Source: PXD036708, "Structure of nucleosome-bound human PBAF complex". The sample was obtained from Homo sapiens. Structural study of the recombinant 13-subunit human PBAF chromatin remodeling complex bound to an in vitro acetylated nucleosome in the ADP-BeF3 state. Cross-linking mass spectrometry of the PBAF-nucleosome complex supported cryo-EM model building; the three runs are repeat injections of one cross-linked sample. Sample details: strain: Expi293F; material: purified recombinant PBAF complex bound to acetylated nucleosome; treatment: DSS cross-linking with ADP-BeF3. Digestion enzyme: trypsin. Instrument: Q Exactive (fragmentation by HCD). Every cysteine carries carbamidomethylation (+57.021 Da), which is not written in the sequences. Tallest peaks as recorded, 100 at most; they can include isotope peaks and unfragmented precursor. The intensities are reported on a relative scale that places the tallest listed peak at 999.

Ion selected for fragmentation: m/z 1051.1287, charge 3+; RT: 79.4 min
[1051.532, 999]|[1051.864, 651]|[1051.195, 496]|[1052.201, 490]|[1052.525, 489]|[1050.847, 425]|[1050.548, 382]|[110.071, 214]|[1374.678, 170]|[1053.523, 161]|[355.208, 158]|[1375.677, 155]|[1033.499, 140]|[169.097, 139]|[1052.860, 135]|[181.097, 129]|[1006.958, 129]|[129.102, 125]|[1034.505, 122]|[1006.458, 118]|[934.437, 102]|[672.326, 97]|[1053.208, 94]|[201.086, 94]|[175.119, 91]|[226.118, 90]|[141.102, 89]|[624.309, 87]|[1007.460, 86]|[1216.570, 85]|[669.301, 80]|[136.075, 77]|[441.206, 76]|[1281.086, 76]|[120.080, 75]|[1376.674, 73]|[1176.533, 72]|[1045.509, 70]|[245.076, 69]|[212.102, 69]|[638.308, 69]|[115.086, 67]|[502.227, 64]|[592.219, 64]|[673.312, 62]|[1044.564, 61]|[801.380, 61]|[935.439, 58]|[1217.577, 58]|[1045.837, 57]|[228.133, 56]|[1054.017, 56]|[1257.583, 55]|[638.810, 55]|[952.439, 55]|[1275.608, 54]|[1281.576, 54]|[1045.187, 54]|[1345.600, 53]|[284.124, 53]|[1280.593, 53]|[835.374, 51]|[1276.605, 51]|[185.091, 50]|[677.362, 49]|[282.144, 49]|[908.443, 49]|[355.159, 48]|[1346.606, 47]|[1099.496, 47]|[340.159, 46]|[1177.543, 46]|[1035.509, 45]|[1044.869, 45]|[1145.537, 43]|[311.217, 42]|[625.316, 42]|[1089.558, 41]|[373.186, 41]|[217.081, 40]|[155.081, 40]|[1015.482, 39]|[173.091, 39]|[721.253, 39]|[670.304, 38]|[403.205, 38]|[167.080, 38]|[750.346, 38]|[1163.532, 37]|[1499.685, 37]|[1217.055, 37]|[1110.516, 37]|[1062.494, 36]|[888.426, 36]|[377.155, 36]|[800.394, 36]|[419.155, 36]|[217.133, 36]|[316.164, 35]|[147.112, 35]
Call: ADPAFGLESSGIAGTTSDEPERIEESGNDEA
Reliability: strong, 90%
Mods: none
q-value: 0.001
From protein: SWI/SNF complex subunit SMARCC2 (SMARCC2, Q8TAQ2)
Protein positions: 729-759
Species: Homo sapiens
Neutral mass: 3150.364 Da
Order taken from the database: A1-P3, G6-L7, S10-I12, G14-T15, T16-E19, P20-E24, S26-A31
Interpreted peaks:
m/z 1374.678: b15
m/z 1375.677: b15+i
m/z 672.326: b7
m/z 201.086: y2-H2O
m/z 1216.570: b13
m/z 1281.086: b25^2+i
m/z 120.080: immonium F
m/z 1376.674: b15+2i
m/z 502.227: b5
m/z 592.219: y6
m/z 801.380: b8
m/z 1217.577: b13+i
m/z 1345.600: y12
m/z 284.124: b3
m/z 1280.593: b25^2
m/z 355.159: b4
m/z 1346.606: y12+i
m/z 1145.537: b12
m/z 721.253: y7
m/z 888.426: b9